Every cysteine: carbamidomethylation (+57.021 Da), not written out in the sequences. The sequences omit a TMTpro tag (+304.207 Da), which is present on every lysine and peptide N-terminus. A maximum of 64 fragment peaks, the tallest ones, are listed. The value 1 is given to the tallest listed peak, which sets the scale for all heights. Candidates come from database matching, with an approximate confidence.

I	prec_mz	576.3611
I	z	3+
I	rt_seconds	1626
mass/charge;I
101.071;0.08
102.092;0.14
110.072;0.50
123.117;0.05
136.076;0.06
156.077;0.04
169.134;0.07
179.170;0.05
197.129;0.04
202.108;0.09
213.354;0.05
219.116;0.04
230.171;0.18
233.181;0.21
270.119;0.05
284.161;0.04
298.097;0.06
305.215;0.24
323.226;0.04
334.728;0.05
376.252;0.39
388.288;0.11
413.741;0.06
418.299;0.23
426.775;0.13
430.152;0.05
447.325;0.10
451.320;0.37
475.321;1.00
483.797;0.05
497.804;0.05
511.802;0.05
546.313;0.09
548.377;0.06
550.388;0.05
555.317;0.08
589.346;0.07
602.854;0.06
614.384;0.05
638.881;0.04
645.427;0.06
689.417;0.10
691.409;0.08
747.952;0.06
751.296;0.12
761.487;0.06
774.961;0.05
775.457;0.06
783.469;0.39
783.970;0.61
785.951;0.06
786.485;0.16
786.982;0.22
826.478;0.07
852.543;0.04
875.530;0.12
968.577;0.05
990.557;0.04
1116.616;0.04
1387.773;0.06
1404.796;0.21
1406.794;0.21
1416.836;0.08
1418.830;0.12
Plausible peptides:
1) KDGGPNVK (prob. 0.90)
Modified residues: only the fixed ones; Formula: C58[13C]21H134N14[15N]6O21; Calculated mass: 1726.0559 Da; Precursor mass error: +3.2 ppm; Intensity explained: 15%; Bond coverage: 5 of 7; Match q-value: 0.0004; Protein: SWI/SNF complex subunit SMARCC2 (SMARCC2, Q8TAQ2); Position in protein: 6-13; Taxon: Homo sapiens; Observed mass: 1726.061 Da
What each peak is:
451.320 y1
550.388 y2
761.487 y4
875.530 y6
990.557 y7
852.543 b2
426.775 b2++
483.797 b4++
589.346 b6++
638.881 b7++
305.215 cleaved tag

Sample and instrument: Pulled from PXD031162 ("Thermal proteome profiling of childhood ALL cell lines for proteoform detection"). Material from Homo sapiens was analysed. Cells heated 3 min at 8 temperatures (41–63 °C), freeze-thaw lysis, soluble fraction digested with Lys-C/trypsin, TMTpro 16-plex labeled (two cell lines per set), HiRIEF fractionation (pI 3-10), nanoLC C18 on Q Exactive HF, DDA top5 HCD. Recorded for this sample: material: cells; health: childhood B cell precursor acute lymphoblastic leukemia; extract: soluble protein after heat treatment; fraction: 55. The sample was digested using trypsin. MS/MS on Q Exactive HF, fragmentation by HCD.